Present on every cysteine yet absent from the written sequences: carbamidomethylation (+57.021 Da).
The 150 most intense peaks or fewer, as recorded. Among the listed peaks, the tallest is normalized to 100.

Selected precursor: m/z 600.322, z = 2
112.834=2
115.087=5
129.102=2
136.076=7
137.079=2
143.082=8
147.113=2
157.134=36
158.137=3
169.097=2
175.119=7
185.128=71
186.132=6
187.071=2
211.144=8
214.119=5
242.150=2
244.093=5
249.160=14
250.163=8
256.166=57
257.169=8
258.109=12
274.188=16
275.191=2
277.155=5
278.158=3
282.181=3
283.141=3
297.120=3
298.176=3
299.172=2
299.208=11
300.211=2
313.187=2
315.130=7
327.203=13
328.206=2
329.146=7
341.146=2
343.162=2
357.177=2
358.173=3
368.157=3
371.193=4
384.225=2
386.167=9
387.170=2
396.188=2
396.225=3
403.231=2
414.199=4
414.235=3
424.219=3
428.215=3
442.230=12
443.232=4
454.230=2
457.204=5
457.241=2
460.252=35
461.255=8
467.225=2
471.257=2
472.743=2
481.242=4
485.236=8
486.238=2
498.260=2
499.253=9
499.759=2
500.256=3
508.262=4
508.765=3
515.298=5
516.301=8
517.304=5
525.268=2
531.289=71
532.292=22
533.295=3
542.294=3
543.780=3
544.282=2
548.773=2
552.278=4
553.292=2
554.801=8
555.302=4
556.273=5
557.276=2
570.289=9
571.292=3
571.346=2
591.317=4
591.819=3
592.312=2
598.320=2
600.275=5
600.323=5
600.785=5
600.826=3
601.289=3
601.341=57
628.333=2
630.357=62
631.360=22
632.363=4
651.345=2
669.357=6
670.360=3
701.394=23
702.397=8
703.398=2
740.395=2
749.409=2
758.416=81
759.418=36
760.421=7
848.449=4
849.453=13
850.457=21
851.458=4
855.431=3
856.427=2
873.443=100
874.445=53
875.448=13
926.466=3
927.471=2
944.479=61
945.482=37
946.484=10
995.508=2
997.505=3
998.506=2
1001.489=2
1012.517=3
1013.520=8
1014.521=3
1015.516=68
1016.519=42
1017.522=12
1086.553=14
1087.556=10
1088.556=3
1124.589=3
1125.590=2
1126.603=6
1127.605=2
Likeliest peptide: LAAADGAVAGEVR
Conf.: 0.99
Runners-up: none
Monoisotopic mass: 1198.6306 Da
Share of listed intensity explained: 79%
Bond coverage: 12 of 12
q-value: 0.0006
Protein match: Angiopoietin-related protein 6 (ANGPTL6, Q8NI99)
Protein positions: 82-94
Species: Homo sapiens
Neutral mass: 1198.629 Da
Peak identities:
internal-AA-CO 115.087
internal-AA 143.082
a2 157.134
a2 isotope 158.137
y1 175.119
b2 185.128
b2 isotope 186.132
internal-AD 187.071
internal-AAA 214.119
internal-AVA 242.150
internal-ADG 244.093
b3 256.166
b3 isotope 257.169
internal-AAD 258.109
y2 274.188
y2 isotope 275.191
internal-GAVA 299.172
a4 299.208
a4 isotope 300.211
internal-AADG 315.130
b4 327.203
b4 isotope 328.206
internal-AAAD 329.146
internal-DGAV 343.162
internal-VAGE 357.177
y3 403.231
a5 414.235
b5-H2O 424.219
y9-H2O++ 428.215
b5 442.230
b5 isotope 443.232
y4 460.252
y4 isotope 461.255
a6 471.257
y10++ 472.743
b6-H2O 481.242
b6 499.253
b6 isotope 500.256
y11++ 508.262
y11++ isotope 508.765
y5 531.289
y5 isotope 532.292
y5 2nd isotope 533.295
a7 542.294
y12++ 543.780
y12++ isotope 544.282
b7-H2O 552.278
b7 570.289
b7 isotope 571.292
prec-H2O++ 591.317
prec-H2O++ isotope 591.819
prec++ 600.323
prec++ isotope 600.826
y6 630.357
y6 isotope 631.360
y6 2nd isotope 632.363
b8-H2O 651.345
b8 669.357
b8 isotope 670.360
y7 701.394
y7 isotope 702.397
y7 2nd isotope 703.398
b9 740.395
y8 758.416
y8 isotope 759.418
y8 2nd isotope 760.421
y9-H2O 855.431
y9-H2O isotope 856.427
y9 873.443
y9 isotope 874.445
y9 2nd isotope 875.448
b11 926.466
b11 isotope 927.471
y10 944.479
y10 isotope 945.482
y10 2nd isotope 946.484
y11-H2O 997.505
y11-H2O isotope 998.506
y11 1015.516
y11 isotope 1016.519
y11 2nd isotope 1017.522
y12 1086.553
y12 isotope 1087.556
y12 2nd isotope 1088.556

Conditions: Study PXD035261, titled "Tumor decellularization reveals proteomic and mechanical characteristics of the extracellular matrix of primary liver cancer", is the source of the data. Sample from Homo sapiens. Proteins were cut into peptides with trypsin. Spectra were acquired by HCD fragmentation; the instrument was Orbitrap Fusion Lumos.